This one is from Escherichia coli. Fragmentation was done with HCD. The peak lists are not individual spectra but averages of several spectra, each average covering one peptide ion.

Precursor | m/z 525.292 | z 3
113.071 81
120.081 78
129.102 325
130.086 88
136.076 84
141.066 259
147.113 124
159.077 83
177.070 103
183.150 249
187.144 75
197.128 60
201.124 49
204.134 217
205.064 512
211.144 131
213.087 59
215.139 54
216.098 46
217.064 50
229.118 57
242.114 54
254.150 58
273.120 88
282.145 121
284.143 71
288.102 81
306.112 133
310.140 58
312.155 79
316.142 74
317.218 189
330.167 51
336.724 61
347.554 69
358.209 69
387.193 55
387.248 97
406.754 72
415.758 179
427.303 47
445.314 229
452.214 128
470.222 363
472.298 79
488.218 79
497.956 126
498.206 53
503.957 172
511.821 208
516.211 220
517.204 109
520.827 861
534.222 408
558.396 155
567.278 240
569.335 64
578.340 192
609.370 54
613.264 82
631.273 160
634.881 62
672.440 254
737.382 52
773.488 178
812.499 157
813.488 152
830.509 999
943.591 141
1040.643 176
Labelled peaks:
y(1)	147.113
y(2)	204.134
y(3)	317.218
y(4)	445.314
y(5)	558.396
y(6)	672.440
y(6)²⁺	336.724
y(7)	773.488
y(7)²⁺	387.248
y(8)	830.509
y(8)²⁺	415.758
y(9)	943.591
y(9)²⁺	472.298
y(10)	1040.643
y(10)²⁺	520.827
y(11)²⁺	578.340
y(12)²⁺	634.881
b(2)	205.064
b(3)	306.112
b(5)	534.222
b(6)	631.273
y(1)-H2O	129.102
y(1)-NH3	130.086
y(4)-H2O	427.303
y(8)-H2O	812.499
y(8)-NH3	813.488
y(8)-H2O²⁺	406.754
y(10)-H2O²⁺	511.821
y(11)-H2O²⁺	569.335
b(2)-CH4SO	141.066
b(3)-CH4SO	242.114
b(3)-H2O	288.102
b(5)-CH4SO	470.222
b(5)-H2O	516.211
b(6)-CH4SO	567.278
b(6)-H2O	613.264
b(8)-CH4SO	737.382
a(2)	177.070
precursor-CH4SO³⁺	503.957
internal-GT	159.077
internal-PL-CO	183.150
internal-TL-CO	187.144
internal-TL-H2O	197.128
internal-LD-CO	201.124
internal-PL	211.144
internal-DP	213.087
internal-TL	215.139
internal-TN	216.098
internal-LD	229.118
internal-GTN	273.120
internal-TLD-H2O	312.155
internal-TLD	330.167
internal-GTLD	387.193
Candidates:
  M[Oxidation]GTLDPLGTNIKLGK (99%)
Modified residues: oxidation on M1; Monoisotopic mass: 1572.8545 Da; Bond coverage: 13 of 14; From protein: High-affinity zinc uptake system protein ZnuA (znuA, P39172); Residues: 275-289; Species: Escherichia coli; Order not shown by the fragments: M1-G2